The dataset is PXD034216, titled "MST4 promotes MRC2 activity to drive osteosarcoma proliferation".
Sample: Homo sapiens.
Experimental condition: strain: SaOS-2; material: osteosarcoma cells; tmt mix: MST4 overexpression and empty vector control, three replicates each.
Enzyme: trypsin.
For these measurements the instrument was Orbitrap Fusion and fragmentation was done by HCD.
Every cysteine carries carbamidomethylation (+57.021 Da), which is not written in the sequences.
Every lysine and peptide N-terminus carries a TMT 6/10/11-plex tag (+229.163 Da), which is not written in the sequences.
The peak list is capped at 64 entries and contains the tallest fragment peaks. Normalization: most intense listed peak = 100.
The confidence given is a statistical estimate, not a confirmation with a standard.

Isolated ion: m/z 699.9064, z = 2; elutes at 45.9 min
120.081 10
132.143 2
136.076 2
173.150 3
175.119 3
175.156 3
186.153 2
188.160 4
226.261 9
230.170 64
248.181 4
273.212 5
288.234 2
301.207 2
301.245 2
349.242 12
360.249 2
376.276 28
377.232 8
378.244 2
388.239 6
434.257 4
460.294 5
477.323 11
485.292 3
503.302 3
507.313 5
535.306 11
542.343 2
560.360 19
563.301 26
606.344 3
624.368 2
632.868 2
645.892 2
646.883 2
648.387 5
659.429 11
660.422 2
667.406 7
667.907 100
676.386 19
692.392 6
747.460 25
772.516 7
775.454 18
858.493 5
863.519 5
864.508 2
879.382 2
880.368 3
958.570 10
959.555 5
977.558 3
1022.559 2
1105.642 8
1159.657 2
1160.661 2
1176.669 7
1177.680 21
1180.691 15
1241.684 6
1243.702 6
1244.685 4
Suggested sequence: FGELVM(ox)TK
Posterior probability: 99%
Modified residues: oxidation on M6 | Elemental formula: C58[13C]8H109N11[15N]2O17S | Calculated mass: 1397.7994 Da | Mass error: -0.8 ppm | Intensity explained: 67% | Cleavages seen: 6 of 7 | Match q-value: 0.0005 | Taxon: Homo sapiens | Precursor neutral mass: 1397.798 Da
Explained peaks: 667.907 -> precursor-CH4SO 2+, 230.170 -> whole tag, 376.276 -> y1, 563.301 -> b3, 747.460 -> a5, 676.386 -> b4, 560.360 -> y3-CH4SO, 775.454 -> b5, 349.242 -> a1, 659.429 -> y4-CH4SO, 535.306 -> a3, 477.323 -> y2, 120.081 -> F immonium, 958.570 -> y7-CH4SO, 772.516 -> y5-CH4SO, 858.493 -> b6-CH4SO, 460.294 -> y2-NH3, 648.387 -> a4, 434.257 -> b2, 606.344 -> y3-H2O